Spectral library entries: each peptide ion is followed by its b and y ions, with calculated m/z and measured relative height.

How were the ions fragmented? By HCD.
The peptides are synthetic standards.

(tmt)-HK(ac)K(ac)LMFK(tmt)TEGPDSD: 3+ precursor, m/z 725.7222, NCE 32
134.04	70	y1
221.08	110	y2
269.17	40	b2++
336.10	10	y3
354.22	999	b3++
367.23	130	b1
410.77	959	b4++
433.16	300	y4
476.29	200	b5++
490.18	430	y5
537.33	120	b2
549.82	70	b6++
619.22	40	y6
707.44	160	b3
720.27	100	y7
728.45	929	b7++
778.97	340	b8++
820.52	130	b4
843.49	899	b9++
872.01	569	b10++
951.56	70	b5
978.04	90	b12++
1077.53	120	y8
1098.63	20	b6
1224.59	150	y9
1355.64	70	y10
1468.72	30	y11

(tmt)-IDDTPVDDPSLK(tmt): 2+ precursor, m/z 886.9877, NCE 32
343.25	90	b1
376.28	170	y1
458.28	160	b2
489.36	60	y2
573.31	500	b3
576.39	20	y3
673.44	999	y4
674.36	130	b4
788.47	160	y5
870.48	40	b6
903.50	40	y6
985.50	180	b7
1002.57	10	y7
1099.62	130	y8
1100.53	470	b8
1200.67	120	y9
1284.62	20	b10
1315.69	40	y10
1397.70	20	b11
1430.72	30	y11

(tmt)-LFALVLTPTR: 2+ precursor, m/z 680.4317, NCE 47
175.12	579	y1
276.17	30	y2
294.18	20	y5++
343.25	599	b1
373.22	290	y3
400.26	100	y7++
474.27	80	y4
490.32	549	b2
561.36	999	b3
587.35	80	y5
674.44	999	b4
686.42	80	y6
773.51	400	b5
799.50	60	y7
870.54	90	y8
886.60	60	b6
1017.61	130	y9

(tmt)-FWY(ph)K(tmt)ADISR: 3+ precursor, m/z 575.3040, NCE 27
175.12	170	y1
262.15	100	y2
375.24	699	y3
377.24	70	b1
561.30	50	y5
581.30	20	y7++
582.31	40	b4++
617.82	60	b5++
674.34	90	y8++
675.34	999	b6++
731.88	160	b7++
775.40	140	b8++

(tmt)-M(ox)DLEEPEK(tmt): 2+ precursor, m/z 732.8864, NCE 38
376.28	759	y1
377.21	100	b1
492.23	140	b2
505.32	50	y2
602.37	999	y3
605.32	40	b3
731.41	180	y4
734.36	50	b4
860.46	90	y5
863.40	60	b5
973.54	170	y6
1088.57	80	y7